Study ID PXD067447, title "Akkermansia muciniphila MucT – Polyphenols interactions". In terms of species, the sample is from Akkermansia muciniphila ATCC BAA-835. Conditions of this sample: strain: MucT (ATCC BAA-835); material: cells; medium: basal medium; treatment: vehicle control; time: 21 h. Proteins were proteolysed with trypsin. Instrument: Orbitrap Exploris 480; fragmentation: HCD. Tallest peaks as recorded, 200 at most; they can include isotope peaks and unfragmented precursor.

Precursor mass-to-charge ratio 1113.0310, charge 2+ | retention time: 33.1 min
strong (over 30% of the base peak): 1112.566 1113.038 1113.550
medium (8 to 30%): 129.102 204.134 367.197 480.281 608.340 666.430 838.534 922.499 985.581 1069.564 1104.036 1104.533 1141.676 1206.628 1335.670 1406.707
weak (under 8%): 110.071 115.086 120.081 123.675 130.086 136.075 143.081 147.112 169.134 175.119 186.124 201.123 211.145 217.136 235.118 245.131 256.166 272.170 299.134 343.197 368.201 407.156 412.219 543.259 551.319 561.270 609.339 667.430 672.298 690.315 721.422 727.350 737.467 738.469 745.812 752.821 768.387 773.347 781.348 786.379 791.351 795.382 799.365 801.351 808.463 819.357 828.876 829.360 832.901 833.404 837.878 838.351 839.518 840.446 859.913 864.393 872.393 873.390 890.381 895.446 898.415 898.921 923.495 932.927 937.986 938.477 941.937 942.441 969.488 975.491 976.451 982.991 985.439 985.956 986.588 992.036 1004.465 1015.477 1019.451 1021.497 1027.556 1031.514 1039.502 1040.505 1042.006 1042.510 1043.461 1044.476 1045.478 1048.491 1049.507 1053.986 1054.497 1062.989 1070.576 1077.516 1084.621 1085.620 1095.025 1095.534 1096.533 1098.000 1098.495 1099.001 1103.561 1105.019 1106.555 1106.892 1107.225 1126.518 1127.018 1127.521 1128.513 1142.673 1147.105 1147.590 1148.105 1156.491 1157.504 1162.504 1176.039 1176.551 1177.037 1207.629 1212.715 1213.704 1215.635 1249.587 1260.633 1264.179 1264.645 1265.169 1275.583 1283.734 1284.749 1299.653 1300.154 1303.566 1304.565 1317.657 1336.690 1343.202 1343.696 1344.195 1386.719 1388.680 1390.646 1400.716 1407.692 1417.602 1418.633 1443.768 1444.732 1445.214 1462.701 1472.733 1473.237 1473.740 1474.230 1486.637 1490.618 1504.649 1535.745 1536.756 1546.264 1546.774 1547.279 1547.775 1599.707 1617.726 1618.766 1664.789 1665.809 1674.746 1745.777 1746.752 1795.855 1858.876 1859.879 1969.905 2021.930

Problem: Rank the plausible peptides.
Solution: AALSSMEEAEHFNSLGALYGK
Estimated confidence: 0.99

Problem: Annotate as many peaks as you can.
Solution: {"147.112": "y1", "204.134": "y2", "367.197": "y3", "480.281": "y4", "551.319": "y5", "608.340": "y6", "721.422": "y7", "808.463": "y8", "922.499": "y9", "1069.564": "y10", "1206.628": "y11", "1335.670": "y12", "1406.707": "y13", "1535.745": "y14", "768.387": "y14(2+)", "1664.789": "y15", "832.901": "y15(2+)", "1795.855": "y16", "898.415": "y16(2+)", "941.937": "y17(2+)", "1969.905": "y18", "985.439": "y18(2+)", "1042.006": "y19(2+)", "1077.516": "y20(2+)", "143.081": "b2", "256.166": "b3", "343.197": "b4", "561.270": "b6", "690.315": "b7", "819.357": "b8", "890.381": "b9", "1156.491": "b11", "1303.566": "b12", "1417.602": "b13", "1504.649": "b14", "752.821": "b14(2+)", "1617.726": "b15", "1674.746": "b16", "837.878": "b16(2+)", "1745.777": "b17", "873.390": "b17(2+)", "1858.876": "b18", "2021.930": "b19", "129.102": "y1-H2O", "130.086": "y1-NH3", "186.124": "y2-H2O", "1317.657": "y12-H2O", "1388.680": "y13-H2O", "932.927": "y17-H2O(2+)", "976.451": "y18-H2O(2+)", "412.219": "b5-H2O", "543.259": "b6-H2O", "672.298": "b7-H2O", "801.351": "b8-H2O", "872.393": "b9-H2O", "1486.637": "b14-H2O", "1599.707": "b15-H2O", "828.876": "b16-H2O(2+)", "829.360": "b16-NH3(2+)", "864.393": "b17-H2O(2+)", "115.086": "a2", "1104.036": "p-H2O(2+)", "1113.038": "p(2+)", "201.123": "int. LS", "110.071": "H immonium", "120.081": "F immonium", "136.075": "Y immonium", "368.201": "y3 iso1", "609.339": "y6 iso1", "833.404": "y15(2+) iso1", "898.921": "y16(2+) iso1", "923.495": "y9 iso1", "942.441": "y17(2+) iso1", "1042.510": "y19(2+) iso1", "1070.576": "y10 iso1", "1104.533": "p-H2O(2+) iso1", "1113.550": "p(2+) iso1", "1157.504": "b11 iso1", "1207.629": "y11 iso1", "1304.565": "b12 iso1", "1536.756": "y14 iso1", "1859.879": "b18 iso1"}

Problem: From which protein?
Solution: Alanine racemase (Amuc_1850, B2UN53), residues 103 to 123.

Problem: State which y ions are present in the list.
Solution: y1, y2, y3, y4, y5, y6, y7, y8, y9, y10, y11, y12, y13, y14, y15, y16, y17, y18, y19 and y20.

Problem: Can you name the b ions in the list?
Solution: b2, b3, b4, b6, b7, b8, b9, b11, b12, b13, b14, b15, b16, b17, b18 and b19.

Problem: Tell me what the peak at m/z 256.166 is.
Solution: The ion observed at m/z 256.166 is b3. It represents the first 3 residues (AAL), charge 1+.